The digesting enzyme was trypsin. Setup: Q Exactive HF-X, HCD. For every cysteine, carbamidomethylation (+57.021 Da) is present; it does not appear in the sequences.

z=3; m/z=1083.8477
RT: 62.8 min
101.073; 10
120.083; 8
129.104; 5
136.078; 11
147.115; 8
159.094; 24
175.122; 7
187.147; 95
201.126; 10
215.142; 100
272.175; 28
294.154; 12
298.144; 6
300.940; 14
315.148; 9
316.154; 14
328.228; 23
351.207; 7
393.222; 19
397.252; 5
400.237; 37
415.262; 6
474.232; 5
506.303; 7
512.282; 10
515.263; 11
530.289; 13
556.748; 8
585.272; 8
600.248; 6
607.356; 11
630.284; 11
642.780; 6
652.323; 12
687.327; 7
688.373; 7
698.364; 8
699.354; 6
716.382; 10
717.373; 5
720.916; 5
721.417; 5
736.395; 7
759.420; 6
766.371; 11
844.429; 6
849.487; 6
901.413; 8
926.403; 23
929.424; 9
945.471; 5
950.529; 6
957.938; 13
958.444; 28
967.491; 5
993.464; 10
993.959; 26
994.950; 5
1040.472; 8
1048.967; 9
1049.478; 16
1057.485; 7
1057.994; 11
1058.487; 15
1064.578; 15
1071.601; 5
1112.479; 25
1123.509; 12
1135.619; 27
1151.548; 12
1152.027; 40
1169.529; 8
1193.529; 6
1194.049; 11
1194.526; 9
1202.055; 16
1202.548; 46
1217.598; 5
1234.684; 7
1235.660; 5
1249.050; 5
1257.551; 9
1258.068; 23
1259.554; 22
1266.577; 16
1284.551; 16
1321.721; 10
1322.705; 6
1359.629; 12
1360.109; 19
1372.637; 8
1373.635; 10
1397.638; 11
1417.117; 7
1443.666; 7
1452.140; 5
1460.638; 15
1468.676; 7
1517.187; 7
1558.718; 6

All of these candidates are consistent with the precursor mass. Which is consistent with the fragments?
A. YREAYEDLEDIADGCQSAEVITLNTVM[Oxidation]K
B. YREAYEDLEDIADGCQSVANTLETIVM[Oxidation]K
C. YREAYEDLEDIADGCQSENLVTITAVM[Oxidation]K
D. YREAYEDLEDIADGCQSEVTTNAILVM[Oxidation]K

Answer: B
Matching the b and y ions to the spectrum gives 11 for A, 18 for B, 11 for C and 12 for D.

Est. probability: 99%
What each peak is:
y10+	1135.619
y3+	393.222
b18-H2O++ M+1	1049.478
b10+	1284.551
y9+	1064.578
y2+	294.154
y5+	607.356
b11+	1397.638
imm(Y)	136.078
y12+	1321.721
imm(Q)	101.073
y13-H2O++	716.382
b18-H2O++	1048.967
b9++	585.272
b8+	1040.472
b9+	1169.529
b24++	1372.637
y1+	147.115
y4+	506.303
y6+	736.395
b12+	1468.676
y11+	1234.684
b10++	642.780
y7+	849.487
y8+	950.529
b22-NH3++	1249.050
y1-H2O+	129.104